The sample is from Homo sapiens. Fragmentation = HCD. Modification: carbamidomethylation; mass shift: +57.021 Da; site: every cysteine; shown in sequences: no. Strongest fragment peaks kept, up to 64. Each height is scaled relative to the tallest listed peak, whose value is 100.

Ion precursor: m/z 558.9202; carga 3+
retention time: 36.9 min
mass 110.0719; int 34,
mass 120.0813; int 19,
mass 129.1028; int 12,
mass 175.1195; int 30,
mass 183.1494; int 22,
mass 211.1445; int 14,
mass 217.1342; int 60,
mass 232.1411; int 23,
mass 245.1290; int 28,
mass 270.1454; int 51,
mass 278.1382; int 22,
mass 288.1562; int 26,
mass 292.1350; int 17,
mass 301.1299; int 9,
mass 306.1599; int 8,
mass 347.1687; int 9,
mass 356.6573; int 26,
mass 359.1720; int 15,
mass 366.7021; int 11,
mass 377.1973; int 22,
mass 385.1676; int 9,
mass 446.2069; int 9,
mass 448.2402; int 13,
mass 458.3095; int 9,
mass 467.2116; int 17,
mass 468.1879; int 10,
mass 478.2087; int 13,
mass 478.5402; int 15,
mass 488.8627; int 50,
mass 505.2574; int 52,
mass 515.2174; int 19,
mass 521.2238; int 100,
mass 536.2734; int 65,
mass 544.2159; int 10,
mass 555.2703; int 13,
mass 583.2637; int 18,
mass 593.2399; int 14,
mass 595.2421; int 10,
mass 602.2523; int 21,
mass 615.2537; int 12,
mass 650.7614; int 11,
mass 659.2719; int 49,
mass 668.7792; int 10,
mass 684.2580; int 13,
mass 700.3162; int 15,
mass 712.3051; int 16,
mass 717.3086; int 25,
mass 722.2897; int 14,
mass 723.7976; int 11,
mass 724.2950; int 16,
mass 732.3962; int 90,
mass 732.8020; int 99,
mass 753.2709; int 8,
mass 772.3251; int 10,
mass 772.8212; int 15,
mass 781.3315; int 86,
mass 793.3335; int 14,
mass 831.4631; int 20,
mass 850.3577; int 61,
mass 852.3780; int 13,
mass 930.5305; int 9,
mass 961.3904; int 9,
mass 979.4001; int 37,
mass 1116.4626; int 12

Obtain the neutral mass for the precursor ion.
Subtract 1.00728 from the m/z and multiply the result by 3: 1673.739 Da.

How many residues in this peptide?
16 residues in total.

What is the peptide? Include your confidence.
IPFNSHEGGCGAAMRA
Certainty: secure

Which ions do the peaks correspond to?
377.1973 y3 +MRA; 448.2402 y4 +A; 793.3335 y8; 850.3577 y9 +G; 979.4001 y10 +E; 1116.4626 y11 +H; 602.2523 y12²⁺ +S; 659.2719 y13²⁺ +N; 732.8020 y14²⁺ +F; 781.3315 y15²⁺ +P; 521.2238 y15³⁺; 211.1445 b2 +IP; 961.3904 y10-H2O; 593.2399 y12-H2O²⁺; 650.7614 y13-NH3²⁺; 723.7976 y14-H2O²⁺; 724.2950 y14-NH3²⁺; 772.3251 y15-H2O²⁺; 772.8212 y15-NH3²⁺; 183.1494 a2; 359.1720 int(PFN); 583.2637 int(PFNSH); 712.3051 int(PFNSHE); 110.0719 H immonium; 120.0813 F immonium